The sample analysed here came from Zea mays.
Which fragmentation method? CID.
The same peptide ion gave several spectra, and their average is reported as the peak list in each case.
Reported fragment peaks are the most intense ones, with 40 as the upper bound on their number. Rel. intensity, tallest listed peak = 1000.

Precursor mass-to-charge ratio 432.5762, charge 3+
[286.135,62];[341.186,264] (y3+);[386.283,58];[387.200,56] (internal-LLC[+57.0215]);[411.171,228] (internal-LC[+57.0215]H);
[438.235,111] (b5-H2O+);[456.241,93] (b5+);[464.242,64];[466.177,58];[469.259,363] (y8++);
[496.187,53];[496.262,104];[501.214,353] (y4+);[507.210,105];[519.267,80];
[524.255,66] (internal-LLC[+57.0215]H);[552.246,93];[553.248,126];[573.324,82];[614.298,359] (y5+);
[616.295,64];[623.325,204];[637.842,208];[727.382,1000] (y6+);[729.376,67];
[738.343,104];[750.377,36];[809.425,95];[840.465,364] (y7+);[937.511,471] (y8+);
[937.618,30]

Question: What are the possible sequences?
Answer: ASSIPLLLC[+57.0215]HGK (99%)